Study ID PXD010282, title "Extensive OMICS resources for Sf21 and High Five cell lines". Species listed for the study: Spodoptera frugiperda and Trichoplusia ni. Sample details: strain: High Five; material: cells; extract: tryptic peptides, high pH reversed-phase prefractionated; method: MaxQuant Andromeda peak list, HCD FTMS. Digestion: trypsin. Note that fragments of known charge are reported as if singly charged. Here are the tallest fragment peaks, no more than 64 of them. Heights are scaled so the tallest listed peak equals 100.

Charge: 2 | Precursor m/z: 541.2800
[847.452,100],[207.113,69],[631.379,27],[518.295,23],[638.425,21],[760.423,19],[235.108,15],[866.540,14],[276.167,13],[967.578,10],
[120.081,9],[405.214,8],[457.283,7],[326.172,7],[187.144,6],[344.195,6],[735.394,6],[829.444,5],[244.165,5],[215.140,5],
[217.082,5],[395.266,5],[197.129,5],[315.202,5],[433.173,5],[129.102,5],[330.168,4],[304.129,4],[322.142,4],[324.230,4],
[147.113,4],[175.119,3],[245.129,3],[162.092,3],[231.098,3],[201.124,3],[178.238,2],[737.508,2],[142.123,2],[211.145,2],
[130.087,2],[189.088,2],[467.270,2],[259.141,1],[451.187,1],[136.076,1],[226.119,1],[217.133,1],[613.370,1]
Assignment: SFSELLETR
Estimated probability: 99%
Molecular formula: C47H76N12O17
Explained intensity: 70%
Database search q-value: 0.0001
Measured neutral mass: 1080.545 Da
Labelled peaks: imm. F = 120.08 | y1+ = 175.12 | internal-SE-CO = 189.09 | a2+ = 207.11 | internal-SE = 217.08 | internal-ET = 231.10 | b2+ = 235.11 | y2-NH3+ = 259.14 | y2+ = 276.17 | b3-H2O+ = 304.13 | b3+ = 322.14 | internal-SEL = 330.17 | y3+ = 405.21 | b4-H2O+ = 433.17 | b4+ = 451.19 | y4+ = 518.30 | y5-H2O+ = 613.37 | y5+ = 631.38 | y6+ = 760.42 | y7-H2O+ = 829.44 | y7+ = 847.45